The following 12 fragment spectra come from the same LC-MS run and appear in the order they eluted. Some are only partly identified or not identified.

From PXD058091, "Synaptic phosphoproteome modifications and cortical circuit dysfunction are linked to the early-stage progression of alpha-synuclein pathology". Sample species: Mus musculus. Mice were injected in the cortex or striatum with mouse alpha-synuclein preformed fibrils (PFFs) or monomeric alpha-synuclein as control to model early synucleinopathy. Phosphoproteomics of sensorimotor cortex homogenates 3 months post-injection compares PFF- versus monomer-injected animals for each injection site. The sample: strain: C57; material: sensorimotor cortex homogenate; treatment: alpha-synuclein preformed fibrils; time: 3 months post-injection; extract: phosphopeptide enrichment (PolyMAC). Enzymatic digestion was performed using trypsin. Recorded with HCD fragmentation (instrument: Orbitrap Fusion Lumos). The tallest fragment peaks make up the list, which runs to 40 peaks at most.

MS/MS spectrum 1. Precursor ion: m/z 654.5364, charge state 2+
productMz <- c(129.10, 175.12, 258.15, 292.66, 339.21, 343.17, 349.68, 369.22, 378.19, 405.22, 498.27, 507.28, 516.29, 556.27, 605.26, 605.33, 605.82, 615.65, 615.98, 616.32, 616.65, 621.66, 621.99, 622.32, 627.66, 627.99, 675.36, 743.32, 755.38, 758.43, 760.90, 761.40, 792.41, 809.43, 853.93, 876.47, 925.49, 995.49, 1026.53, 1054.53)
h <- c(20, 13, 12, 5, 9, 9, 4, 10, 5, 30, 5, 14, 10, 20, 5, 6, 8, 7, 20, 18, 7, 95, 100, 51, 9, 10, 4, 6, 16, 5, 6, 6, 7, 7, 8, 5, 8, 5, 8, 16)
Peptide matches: unassigned

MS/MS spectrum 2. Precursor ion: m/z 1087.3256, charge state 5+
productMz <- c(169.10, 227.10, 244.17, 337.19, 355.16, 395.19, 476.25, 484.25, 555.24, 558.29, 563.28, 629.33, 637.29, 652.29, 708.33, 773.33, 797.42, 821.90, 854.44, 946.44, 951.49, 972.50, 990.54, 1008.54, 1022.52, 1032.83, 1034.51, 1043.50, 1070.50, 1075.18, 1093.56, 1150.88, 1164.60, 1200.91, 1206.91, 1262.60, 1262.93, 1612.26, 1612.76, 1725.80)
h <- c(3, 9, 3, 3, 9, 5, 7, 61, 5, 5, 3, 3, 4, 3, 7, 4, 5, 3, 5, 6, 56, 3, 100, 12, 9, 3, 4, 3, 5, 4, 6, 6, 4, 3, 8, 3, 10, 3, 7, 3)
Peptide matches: unknown

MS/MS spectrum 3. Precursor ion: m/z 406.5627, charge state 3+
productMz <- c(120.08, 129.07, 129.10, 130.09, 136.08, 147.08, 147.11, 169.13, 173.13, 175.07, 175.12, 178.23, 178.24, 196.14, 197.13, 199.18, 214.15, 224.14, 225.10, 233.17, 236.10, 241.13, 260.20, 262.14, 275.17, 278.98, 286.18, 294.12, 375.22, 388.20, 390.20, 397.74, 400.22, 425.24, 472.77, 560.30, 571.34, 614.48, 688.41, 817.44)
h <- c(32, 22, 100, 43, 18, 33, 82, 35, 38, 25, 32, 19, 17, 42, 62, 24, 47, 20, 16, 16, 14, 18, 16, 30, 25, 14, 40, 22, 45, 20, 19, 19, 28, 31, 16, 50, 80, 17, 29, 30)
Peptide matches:
1. SSLLEKGLDGAK (0.98)
Mods: none; Chemical formula: C52H92N14O19; Protein match: Dermcidin (DCD, P81605)
Ion assignments: y1-H2O = 129.10, y1-NH3 = 130.09, a2 = 147.08, y1 = 147.11, b2 = 175.07, y3 = 275.17, y4 = 390.20, y8-H2O²⁺ = 400.22, y6 = 560.30, y8 = 817.44

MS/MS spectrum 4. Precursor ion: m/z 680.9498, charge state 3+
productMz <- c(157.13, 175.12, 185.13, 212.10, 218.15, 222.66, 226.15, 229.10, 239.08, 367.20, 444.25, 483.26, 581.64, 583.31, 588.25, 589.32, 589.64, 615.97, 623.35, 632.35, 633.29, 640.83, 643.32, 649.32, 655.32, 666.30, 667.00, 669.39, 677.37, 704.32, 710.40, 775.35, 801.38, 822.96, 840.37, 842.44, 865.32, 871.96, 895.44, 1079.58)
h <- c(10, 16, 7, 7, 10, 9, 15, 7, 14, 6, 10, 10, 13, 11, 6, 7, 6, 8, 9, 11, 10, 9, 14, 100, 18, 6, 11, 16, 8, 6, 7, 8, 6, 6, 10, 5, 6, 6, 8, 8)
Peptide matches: unidentified

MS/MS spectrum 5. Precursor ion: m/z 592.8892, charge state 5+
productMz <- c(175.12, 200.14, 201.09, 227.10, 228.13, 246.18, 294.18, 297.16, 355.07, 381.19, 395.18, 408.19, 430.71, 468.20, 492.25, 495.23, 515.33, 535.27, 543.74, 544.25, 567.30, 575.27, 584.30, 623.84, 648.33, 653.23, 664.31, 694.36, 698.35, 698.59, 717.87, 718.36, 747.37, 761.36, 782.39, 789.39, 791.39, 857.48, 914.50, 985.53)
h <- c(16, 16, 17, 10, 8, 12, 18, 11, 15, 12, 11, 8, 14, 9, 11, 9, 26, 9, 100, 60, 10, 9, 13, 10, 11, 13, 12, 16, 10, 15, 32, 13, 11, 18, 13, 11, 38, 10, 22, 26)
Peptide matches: not identified

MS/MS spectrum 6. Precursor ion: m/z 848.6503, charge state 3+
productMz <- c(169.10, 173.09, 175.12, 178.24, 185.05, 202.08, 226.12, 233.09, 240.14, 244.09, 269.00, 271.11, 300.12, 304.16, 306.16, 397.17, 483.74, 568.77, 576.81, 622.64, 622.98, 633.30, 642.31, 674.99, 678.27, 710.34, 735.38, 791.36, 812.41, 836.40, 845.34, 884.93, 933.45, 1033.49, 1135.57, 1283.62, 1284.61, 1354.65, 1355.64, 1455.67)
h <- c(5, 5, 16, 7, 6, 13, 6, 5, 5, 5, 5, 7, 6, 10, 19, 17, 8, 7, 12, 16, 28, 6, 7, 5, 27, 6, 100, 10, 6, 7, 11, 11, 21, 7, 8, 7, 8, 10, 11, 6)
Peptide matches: unknown

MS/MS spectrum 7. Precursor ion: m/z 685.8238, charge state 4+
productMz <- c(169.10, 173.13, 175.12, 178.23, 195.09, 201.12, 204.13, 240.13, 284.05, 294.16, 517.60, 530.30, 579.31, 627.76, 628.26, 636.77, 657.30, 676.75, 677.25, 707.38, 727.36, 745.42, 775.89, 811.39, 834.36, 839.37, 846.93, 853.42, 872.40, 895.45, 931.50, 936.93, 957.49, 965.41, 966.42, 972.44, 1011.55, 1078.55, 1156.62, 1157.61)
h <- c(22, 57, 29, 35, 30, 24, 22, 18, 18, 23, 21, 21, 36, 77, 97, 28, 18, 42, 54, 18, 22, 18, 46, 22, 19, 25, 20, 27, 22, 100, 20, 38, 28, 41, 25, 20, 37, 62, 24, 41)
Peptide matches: no reliable match

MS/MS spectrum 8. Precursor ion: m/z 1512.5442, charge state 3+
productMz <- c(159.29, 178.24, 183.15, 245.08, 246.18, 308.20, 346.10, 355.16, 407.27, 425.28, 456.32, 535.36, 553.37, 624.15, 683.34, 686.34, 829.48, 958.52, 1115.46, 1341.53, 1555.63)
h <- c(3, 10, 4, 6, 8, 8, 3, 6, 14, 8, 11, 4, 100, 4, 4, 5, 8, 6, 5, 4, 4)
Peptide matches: unassigned

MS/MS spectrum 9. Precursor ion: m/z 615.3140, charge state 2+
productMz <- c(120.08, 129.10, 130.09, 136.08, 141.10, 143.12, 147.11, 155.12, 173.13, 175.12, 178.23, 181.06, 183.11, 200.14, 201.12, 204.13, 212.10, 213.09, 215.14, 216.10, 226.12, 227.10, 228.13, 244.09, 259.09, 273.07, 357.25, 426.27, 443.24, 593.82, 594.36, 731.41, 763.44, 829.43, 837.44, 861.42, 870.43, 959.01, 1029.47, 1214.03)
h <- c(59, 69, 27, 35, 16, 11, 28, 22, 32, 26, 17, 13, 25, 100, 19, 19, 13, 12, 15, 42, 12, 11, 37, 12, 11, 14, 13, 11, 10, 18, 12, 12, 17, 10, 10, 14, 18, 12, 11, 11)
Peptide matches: not identified

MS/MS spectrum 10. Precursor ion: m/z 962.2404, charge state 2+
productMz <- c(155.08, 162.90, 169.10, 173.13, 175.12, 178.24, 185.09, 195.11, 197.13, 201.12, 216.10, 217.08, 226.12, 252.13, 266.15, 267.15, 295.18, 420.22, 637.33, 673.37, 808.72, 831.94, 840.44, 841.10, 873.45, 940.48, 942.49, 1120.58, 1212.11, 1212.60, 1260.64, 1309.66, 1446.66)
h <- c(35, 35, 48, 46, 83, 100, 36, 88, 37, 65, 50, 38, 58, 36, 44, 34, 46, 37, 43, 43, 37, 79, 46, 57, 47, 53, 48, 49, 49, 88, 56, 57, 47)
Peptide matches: unassigned

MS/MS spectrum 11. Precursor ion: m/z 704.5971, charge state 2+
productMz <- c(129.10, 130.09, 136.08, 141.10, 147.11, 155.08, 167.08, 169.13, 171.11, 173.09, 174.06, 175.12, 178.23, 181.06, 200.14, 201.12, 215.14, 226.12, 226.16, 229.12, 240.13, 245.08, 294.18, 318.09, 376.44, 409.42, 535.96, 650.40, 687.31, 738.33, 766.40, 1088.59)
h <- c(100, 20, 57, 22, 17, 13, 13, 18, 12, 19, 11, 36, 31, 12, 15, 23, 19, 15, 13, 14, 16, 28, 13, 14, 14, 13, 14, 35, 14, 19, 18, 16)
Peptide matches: unidentified

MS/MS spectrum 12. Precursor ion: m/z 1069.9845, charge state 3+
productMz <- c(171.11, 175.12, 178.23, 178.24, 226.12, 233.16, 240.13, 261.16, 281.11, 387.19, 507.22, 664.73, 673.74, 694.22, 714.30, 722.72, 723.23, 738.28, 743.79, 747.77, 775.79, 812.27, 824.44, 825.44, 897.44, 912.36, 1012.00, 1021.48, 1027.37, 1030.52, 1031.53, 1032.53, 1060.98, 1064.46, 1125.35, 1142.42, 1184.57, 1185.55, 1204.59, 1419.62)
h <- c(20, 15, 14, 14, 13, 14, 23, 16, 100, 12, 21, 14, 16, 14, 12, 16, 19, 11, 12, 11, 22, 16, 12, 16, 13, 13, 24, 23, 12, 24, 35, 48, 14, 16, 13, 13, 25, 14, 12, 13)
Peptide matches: unassigned